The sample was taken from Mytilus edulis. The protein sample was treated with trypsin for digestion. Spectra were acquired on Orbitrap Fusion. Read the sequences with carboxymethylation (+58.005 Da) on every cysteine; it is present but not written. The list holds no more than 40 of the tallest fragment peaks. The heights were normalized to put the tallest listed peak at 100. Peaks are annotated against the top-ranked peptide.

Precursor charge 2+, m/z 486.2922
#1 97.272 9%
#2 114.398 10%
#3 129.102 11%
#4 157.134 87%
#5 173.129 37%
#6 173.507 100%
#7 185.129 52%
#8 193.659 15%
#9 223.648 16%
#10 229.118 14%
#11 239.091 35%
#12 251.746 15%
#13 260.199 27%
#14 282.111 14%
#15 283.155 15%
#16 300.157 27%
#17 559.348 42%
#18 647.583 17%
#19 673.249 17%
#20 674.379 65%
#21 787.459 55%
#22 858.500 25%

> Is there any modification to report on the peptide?
None to report.

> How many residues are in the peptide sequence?
Residue count: 9.

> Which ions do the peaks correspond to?
260.199: y2 +LK; 559.348: y5 +ALD; 674.379: y6 +D; 787.459: y7 +I; 858.500: y8 +A; 185.129: b2 +LA; 129.102: y1-H2O; 157.134: a2; 229.118: int(ID); 300.157: int(AID)

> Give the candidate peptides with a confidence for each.
LAIDALDLK
How sure: high, 99%

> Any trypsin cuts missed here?
Zero.